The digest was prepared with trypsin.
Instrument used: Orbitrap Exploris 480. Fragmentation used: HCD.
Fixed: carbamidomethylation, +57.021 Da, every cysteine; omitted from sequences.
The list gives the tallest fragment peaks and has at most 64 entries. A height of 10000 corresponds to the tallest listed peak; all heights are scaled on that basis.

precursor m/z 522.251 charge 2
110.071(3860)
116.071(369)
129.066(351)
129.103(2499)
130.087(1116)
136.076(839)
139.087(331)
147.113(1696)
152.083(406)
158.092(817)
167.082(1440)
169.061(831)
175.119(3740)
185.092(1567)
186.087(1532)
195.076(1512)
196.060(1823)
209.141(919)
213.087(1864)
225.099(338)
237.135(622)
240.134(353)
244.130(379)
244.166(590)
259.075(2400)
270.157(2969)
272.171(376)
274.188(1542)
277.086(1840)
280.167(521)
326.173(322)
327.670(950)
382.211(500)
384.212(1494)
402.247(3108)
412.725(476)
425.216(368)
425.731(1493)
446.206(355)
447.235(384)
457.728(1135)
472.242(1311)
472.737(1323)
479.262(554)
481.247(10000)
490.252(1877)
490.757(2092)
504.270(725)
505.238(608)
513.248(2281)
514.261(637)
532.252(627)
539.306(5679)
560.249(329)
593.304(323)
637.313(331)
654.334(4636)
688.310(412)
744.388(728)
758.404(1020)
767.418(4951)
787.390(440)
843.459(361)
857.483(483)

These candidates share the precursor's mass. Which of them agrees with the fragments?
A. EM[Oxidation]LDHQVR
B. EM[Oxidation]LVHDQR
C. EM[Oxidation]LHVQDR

Final answer: A, EM[Oxidation]LDHQVR.

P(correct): 99%
Fragment assignments: 110.071 (imm. H), 158.092 (y1-NH3), 175.119 (y1), 213.087 (b2-CH4SO), 259.075 (b2-H2O), 270.157 (y4^2), 274.188 (y2), 277.086 (b2), 326.173 (b3-CH4SO), 327.670 (y5^2), 384.212 (y6^2), 402.247 (y3), 425.731 (y7-CH4SO^2), 457.728 (y7^2), 490.252 (prec-CH4SO^2), 490.757 (prec-CH4SO^2 M+1), 513.248 (prec-H2O^2), 539.306 (y4), 637.313 (y5-NH3), 654.334 (y5), 767.418 (y6)